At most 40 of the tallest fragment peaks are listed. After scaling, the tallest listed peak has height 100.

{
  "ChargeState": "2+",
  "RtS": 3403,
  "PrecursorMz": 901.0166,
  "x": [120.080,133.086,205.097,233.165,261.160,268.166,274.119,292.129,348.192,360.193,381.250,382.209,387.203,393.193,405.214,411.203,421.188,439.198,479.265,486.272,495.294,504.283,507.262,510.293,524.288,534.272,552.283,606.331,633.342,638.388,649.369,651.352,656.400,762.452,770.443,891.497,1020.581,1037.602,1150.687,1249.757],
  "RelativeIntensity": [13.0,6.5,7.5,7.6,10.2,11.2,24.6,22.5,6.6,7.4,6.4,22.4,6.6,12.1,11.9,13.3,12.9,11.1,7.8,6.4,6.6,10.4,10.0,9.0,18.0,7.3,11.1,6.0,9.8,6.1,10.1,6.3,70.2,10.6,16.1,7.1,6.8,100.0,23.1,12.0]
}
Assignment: FGSFIVLPGINPGLLEK
How sure: very strong
Modifications: none
Mass error: +0.0 ppm
Share of listed intensity explained: 83%
Cleavages seen: 8 of 16
Source protein: Protein translocase subunit SecY (secY, A0A0H5B617)
Neutral mass: 1800.019 Da
Peak assignments:
656.400 → y6
770.443 → y7
1037.602 → y10
1150.687 → y11
1249.757 → y12
205.097 → b2
292.129 → b3
439.198 → b4
552.283 → b5
651.352 → b6
638.388 → y6-H2O
1020.581 → y10-NH3
274.119 → b3-H2O
421.188 → b4-H2O
534.272 → b5-H2O
633.342 → b6-H2O
411.203 → a4
524.288 → a5
233.165 → FI-CO internal
261.160 → FI internal
268.166 → LPG internal
348.192 → SFI internal
381.250 → LPGI internal
382.209 → PGIN internal
405.214 → GSFI internal
479.265 → PGINP internal
510.293 → PGLLE internal
120.080 → immonium F

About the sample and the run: Organism of origin: Prevotella intermedia ATCC 25611 = DSM 20706. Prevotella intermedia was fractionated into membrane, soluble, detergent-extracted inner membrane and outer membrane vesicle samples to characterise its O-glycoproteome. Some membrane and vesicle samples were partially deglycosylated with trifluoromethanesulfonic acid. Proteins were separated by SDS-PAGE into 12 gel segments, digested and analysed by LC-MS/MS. Digested with trypsin. Acquisition was done on Orbitrap Fusion Lumos.